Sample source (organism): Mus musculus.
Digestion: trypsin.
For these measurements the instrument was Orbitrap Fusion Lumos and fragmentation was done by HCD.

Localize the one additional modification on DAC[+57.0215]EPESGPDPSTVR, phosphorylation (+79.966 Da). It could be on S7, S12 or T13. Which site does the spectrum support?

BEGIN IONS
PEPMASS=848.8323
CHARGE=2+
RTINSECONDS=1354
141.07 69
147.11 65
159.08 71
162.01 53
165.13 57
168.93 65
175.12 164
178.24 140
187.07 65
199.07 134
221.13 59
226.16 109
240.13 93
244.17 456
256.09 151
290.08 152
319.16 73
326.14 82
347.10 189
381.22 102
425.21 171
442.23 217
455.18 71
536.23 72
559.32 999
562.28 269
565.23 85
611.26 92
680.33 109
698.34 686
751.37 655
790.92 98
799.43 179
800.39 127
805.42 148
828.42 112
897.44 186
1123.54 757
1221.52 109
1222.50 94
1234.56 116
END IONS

A fit to y5 at 559.32 and y8 at 828.42 is obtained with S7 and not with S12. There is a fit between y5 at 559.32 and y8 at 828.42 and S7, and none between y5 at 559.32 and y8 at 828.42 and T13. The modification is assigned to S7: DAC[+57.0215]EPES[+79.9663]GPDPSTVR.

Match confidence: near certain
Annotated peaks:
ion	m/z
y1	175.12
y5	559.32
y8	828.42
y11	1221.52
y11++	611.26
b2	187.07
b3	347.10
y9-H3PO4	897.44
y11-H3PO4	1123.54
y11-H3PO4++	562.28
a2	159.08